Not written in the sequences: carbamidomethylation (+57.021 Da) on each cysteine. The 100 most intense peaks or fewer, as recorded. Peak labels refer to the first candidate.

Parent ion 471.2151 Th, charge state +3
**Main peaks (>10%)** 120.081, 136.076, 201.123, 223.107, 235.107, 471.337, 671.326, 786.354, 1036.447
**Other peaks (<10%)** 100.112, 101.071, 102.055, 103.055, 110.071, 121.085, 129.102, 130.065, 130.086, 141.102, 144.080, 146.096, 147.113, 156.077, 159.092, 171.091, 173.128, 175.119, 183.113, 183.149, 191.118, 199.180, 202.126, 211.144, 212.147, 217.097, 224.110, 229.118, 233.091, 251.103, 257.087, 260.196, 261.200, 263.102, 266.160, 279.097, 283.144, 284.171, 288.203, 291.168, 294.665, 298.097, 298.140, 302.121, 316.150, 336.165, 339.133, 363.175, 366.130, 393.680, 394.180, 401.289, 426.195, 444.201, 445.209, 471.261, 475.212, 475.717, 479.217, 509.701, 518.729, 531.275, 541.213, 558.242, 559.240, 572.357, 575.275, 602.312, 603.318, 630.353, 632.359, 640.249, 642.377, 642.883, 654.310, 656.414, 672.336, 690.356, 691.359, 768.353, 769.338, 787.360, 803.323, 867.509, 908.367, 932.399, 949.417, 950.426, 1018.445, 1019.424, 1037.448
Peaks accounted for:
147.113 → y1 +K
284.171 → y2 +H
444.201 → y3 +C
558.242 → y4 +N
671.326 → y5 +L
336.165 → y5^2
786.354 → y6 +D
393.680 → y6^2
949.417 → y7 +Y
475.212 → y7^2
1036.447 → y8 +S
518.729 → y8^2
575.275 → y9^2 +L
263.102 → b2 +FD
129.102 → y1-H2O
130.086 → y1-NH3
266.160 → y2-H2O
541.213 → y4-NH3
768.353 → y6-H2O
932.399 → y7-NH3
1018.445 → y8-H2O
1019.424 → y8-NH3
235.107 → a2
173.128 → internal LS-CO
183.113 → internal LS-H2O
201.123 → internal LS
223.107 → internal SY-CO
229.118 → internal DL
233.091 → internal SY-H2O
251.103 → internal SY
279.097 → internal YD
298.097 → internal CH
298.140 → internal DLS-H2O
316.150 → internal DLS
366.130 → internal SYD
110.071 → Imm-H
120.081 → Imm-F
136.076 → Imm-Y
121.085 → Imm-F+i
202.126 → internal LS+i
224.110 → internal SY-CO+i
394.180 → y6^2+i
475.717 → y7^2+i
787.360 → y6+i
950.426 → y7+i
1037.448 → y8+i
Rank 1: FDLSYDLNCHK
Confidence: 0.99
Runners-up: none close
Modifications: only the fixed ones
Chemical formula: C62H90N16O20S
Error: -0.2 ppm
Intensity explained: 74%
Backbone bonds with an ion: 9 of 10
Protein match: Mitofusin-1 (Mfn1, Q811U4)
Location: 501-511
Organism: Mus musculus
Neutral mass: 1410.623 Da

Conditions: The sample analysed here came from Mus musculus. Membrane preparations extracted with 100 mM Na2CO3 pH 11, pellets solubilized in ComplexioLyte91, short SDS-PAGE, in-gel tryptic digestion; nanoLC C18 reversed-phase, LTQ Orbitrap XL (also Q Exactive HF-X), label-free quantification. Conditions of this sample: genotype: wild type; material: heart; extract: integral membrane fraction (carbonate-extracted); time: adult. The digest was prepared with trypsin.